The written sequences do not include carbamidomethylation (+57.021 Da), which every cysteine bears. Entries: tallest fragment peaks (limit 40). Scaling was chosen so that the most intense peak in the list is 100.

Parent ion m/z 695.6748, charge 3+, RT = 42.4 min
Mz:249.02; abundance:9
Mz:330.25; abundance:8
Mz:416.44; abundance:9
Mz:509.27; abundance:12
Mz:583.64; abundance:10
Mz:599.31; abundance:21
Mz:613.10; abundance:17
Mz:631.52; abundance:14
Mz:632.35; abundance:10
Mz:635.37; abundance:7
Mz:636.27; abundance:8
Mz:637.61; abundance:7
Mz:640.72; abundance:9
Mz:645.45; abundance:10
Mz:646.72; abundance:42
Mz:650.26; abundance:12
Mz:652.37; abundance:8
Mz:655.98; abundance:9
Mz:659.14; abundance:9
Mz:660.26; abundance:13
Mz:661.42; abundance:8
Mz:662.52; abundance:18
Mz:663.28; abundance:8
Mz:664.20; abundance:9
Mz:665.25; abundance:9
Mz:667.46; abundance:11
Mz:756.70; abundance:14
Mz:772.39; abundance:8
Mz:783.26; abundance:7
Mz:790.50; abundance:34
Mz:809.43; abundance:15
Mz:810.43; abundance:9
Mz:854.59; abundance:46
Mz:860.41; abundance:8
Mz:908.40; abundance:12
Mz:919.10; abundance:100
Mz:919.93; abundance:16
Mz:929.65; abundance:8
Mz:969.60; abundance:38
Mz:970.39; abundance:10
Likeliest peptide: REEALPIVEEEQRQETE (prob. 0.99)
Modifications: none
Elemental formula: C86H141N25O35
Share of listed intensity explained: 60%
Bond coverage: 8 of 16
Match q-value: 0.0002
Species: Trypanosoma cruzi
Neutral mass: 2084.003 Da
Marked peaks:
Mz:249.02; abundance:9; ann:y2
Mz:330.25; abundance:8; ann:?
Mz:416.44; abundance:9; ann:?
Mz:509.27; abundance:12; ann:?
Mz:583.64; abundance:10; ann:b10^2
Mz:599.31; abundance:21; ann:b5
Mz:613.10; abundance:17; ann:b15^3
Mz:631.52; abundance:14; ann:?
Mz:632.35; abundance:10; ann:?
Mz:635.37; abundance:7; ann:?
Mz:636.27; abundance:8; ann:?
Mz:637.61; abundance:7; ann:?
Mz:640.72; abundance:9; ann:?
Mz:645.45; abundance:10; ann:?
Mz:646.72; abundance:42; ann:b16^3
Mz:650.26; abundance:12; ann:?
Mz:652.37; abundance:8; ann:?
Mz:655.98; abundance:9; ann:?
Mz:659.14; abundance:9; ann:?
Mz:660.26; abundance:13; ann:?
Mz:661.42; abundance:8; ann:?
Mz:662.52; abundance:18; ann:y5
Mz:663.28; abundance:8; ann:?
Mz:664.20; abundance:9; ann:?
Mz:665.25; abundance:9; ann:?
Mz:667.46; abundance:11; ann:?
Mz:756.70; abundance:14; ann:?
Mz:772.39; abundance:8; ann:y6-H2O
Mz:783.26; abundance:7; ann:?
Mz:790.50; abundance:34; ann:y6 or b13^2
Mz:809.43; abundance:15; ann:b7
Mz:810.43; abundance:9; ann:b7 M+1
Mz:854.59; abundance:46; ann:b14^2
Mz:860.41; abundance:8; ann:?
Mz:908.40; abundance:12; ann:b8
Mz:919.10; abundance:100; ann:b15^2
Mz:919.93; abundance:16; ann:?
Mz:929.65; abundance:8; ann:?
Mz:969.60; abundance:38; ann:b16^2
Mz:970.39; abundance:10; ann:?

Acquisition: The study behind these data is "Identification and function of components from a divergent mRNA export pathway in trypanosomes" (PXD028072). The origin of the sample is Trypanosoma cruzi Dm28c. Sample details: strain: Dm28c; genotype: wild type. Protein cleavage by trypsin. The measurements were made on LTQ Orbitrap XL ETD. Fragment masses are of low resolution, good to about 0.5 m/z.